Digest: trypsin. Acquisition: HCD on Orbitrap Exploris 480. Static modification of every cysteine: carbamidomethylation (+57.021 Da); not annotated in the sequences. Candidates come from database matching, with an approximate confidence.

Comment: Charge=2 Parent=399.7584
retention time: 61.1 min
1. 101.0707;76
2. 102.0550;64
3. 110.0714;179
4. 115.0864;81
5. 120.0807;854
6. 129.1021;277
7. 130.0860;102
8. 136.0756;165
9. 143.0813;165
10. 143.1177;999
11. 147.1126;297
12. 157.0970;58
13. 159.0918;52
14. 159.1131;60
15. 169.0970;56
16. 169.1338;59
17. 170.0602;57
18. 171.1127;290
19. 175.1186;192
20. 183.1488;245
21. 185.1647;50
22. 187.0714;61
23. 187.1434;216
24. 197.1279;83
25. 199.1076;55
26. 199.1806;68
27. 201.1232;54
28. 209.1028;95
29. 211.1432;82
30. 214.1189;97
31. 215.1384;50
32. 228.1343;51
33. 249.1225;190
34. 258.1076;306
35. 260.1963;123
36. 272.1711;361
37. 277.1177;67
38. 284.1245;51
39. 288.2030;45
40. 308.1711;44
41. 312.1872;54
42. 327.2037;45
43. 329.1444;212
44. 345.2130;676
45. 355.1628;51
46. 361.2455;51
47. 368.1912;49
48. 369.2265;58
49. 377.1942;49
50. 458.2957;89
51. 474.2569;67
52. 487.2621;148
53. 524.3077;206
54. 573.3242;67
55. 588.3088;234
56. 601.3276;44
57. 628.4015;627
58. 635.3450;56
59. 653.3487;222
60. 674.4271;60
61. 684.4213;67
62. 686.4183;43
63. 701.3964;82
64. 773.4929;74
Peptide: AVGLIPTK (confidence 99%)
Mods: none
Monoisotopic mass: 797.5011 Da
Matched intensity: 35%
Bonds covered: 5 of 7
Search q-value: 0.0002
Protein: Type I restriction-modification system specificity subunit (hsdSp11, Q1M6T9)
Protein positions: 99-106
Protein's organism: Rhizobium johnstonii
Residues the ladder does not order: A1-V2, P6-T7
Peak assignments: 129.10: y1-H2O | 130.09: y1-NH3 | 143.12: a2 | 147.11: y1 | 171.11: b2 | 228.13: b3 | 327.20: y3-H2O | 345.21: y3 | 458.30: y4 | 628.40: y6